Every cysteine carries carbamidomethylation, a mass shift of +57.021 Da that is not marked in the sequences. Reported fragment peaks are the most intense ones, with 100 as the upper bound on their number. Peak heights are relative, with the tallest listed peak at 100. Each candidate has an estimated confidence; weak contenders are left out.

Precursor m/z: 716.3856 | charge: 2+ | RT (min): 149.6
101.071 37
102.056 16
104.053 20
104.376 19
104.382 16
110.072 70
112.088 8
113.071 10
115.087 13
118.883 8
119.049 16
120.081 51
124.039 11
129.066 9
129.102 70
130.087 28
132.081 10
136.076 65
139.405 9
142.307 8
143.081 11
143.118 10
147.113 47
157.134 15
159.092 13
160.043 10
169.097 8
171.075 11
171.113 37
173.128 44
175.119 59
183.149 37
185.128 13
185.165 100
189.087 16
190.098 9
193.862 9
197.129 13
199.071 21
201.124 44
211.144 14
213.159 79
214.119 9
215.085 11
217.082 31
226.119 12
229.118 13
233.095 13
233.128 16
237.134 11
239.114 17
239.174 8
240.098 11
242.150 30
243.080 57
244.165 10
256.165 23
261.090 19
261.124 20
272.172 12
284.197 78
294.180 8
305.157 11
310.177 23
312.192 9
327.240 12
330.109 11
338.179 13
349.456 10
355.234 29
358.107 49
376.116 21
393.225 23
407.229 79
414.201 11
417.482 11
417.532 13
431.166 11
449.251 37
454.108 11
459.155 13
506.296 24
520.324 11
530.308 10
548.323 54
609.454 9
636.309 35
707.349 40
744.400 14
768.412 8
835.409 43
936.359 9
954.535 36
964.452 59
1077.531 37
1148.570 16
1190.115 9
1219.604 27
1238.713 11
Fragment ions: 185.165 -> a2; 213.159 -> b2; 284.197 -> b3; 964.452 -> y9; 175.119 -> y1; 120.081 -> F immonium; 835.409 -> y8; 707.349 -> y7; 1077.531 -> y10; 101.071 -> Q immonium; 636.309 -> y6; 242.150 -> internal VAA; 355.234 -> b4; 1219.604 -> y12; 393.225 -> y3; 256.165 -> internal AAL; 1148.570 -> y11; 102.056 -> E immonium; 327.240 -> a4; 305.157 -> y2-NH3; 112.088 -> R-NH3 immonium
Sequence: IVAALEQAGGEAFR
Est. probability: 0.99
Modified residues: none; Formula: C63H102N18O20; Precursor mass error: +3.4 ppm; Share of listed intensity explained: 34%; Protein: Oxygen-dependent coproporphyrinogen-III oxidase (hemF, Q7WL80); Measured neutral mass: 1430.757 Da; Order not fixed by the main ion series: I1-V2, G9-E11, A12-F13

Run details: The sample material stems from Bordetella bronchiseptica. Sample conditions: material: cells; medium: Stainer-Scholte medium. Cleaved with trypsin. Measurements were performed with Q Exactive as the instrument.